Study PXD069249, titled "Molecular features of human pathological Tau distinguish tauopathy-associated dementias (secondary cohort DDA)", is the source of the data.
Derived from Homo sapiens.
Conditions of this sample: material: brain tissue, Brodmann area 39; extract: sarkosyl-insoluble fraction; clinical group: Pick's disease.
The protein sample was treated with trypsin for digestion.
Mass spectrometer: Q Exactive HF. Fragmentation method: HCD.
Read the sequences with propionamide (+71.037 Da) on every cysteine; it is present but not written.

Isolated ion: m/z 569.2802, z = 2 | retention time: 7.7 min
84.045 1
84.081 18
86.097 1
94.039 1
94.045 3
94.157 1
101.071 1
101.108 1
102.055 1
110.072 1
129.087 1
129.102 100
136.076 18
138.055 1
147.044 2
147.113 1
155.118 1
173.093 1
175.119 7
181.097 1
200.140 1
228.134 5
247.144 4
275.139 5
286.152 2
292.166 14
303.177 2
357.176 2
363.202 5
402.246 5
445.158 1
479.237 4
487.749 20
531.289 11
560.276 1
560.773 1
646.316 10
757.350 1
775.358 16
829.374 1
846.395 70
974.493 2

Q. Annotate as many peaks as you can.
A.
- y1, 175.119
- y2, 303.177
- y3, 402.246
- y4, 531.289
- y5, 646.316
- y6, 775.358
- y7, 846.395
- y8, 974.493
- y8++, 487.749
- b2, 292.166
- b3, 363.202
- y2-NH3, 286.152
- y6-H2O, 757.350
- y7-NH3, 829.374
- y8-NH3++, 479.237
- b2-NH3, 275.139
- precursor-H2O++, 560.276
- precursor-NH3++, 560.773
- int. KA, 200.140
- int. VQ, 228.134
- int. EVQ, 357.176
- int. AEDE, 445.158
- immonium E-H2O, 84.045
- immonium K-NH3, 84.081
- immonium Q, 101.071
- immonium K, 101.108
- immonium E, 102.055
- immonium Y, 136.076

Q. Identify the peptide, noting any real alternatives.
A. YKAEDEVQR
Confidence: 99%

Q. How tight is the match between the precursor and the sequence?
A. Against the calculated m/z of 569.2804, the error is -0.3 ppm.